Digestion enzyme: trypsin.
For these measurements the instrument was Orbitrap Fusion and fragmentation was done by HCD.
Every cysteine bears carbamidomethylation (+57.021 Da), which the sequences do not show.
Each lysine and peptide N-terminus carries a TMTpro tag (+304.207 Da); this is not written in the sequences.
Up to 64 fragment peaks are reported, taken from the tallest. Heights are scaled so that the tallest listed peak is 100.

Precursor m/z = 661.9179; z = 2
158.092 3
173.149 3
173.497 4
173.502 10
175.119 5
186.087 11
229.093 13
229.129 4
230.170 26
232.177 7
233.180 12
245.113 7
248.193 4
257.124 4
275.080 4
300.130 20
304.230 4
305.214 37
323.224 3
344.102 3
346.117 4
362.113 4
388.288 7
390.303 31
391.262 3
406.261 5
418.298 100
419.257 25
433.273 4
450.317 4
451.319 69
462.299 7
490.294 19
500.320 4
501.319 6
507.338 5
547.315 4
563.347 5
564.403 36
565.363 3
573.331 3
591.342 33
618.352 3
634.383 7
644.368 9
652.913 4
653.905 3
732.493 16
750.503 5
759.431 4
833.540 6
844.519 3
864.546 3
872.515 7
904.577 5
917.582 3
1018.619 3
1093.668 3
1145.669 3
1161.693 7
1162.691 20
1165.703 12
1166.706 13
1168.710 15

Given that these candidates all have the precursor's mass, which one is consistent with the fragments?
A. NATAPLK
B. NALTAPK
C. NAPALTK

A, namely NATAPLK.

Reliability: 95%
Peaks accounted for:
  305.214 cleaved tag
  391.262 a1
  419.257 b1
  451.319 y1
  462.299 a2
  490.294 b2
  563.347 a3
  564.403 y2
  573.331 b3-H2O
  591.342 b3
  644.368 b4-H2O
  652.913 precursor-H2O++
  732.493 y4
  759.431 b5
  833.540 y5
  844.519 a6
  872.515 b6
  904.577 y6